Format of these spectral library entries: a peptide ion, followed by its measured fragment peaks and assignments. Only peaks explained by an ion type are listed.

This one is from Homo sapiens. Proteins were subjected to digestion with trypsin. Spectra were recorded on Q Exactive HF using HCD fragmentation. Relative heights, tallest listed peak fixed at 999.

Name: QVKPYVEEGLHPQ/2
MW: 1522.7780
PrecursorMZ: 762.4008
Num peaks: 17
147.076 117 y1
200.139 422 a2
210.124 310 b2-H2O
227.102 89 y2-NH3
228.134 212 b2
244.129 999 y2
338.218 219 b3-H2O
381.187 170 y3
551.293 89 y5
648.833 139 y11²⁺
663.309 246 y6-NH3
753.392 192 prec-H2O²⁺
753.892 308 prec-H2O²⁺+i
809.373 108 y7
908.445 93 y8
1168.562 580 y10
1263.637 120 b11-NH3
Confidence: 99%

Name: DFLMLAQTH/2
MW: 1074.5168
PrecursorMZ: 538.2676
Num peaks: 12
120.081 376 imm F
156.077 326 y1
235.107 999 a2
257.124 338 y2
263.102 711 b2
368.158 124 y3-NH3
376.188 242 b3
385.182 78 y3
456.220 256 y4
569.305 241 y5
700.342 184 y6
813.429 86 y7
Confidence: 99%

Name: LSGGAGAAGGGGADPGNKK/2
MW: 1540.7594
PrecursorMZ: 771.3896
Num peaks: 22
129.102 94 y1-H2O
147.112 74 y1
269.122 47 PGN internal
273.118 77 SGGA internal
275.207 40 y2
372.225 39 y3-NH3
386.204 42 b5
397.220 84 PGNK internal
496.247 92 b7-H2O
514.258 42 b7
526.299 41 y5-NH3
543.325 999 y5
567.288 58 b8-H2O
585.304 45 b8
624.317 39 b9-H2O
714.839 83 y18²⁺
900.445 54 y10
957.480 269 y11
999.450 159 b14
1028.500 188 y12
1099.534 53 y13
1156.557 122 y14
Confidence: 99%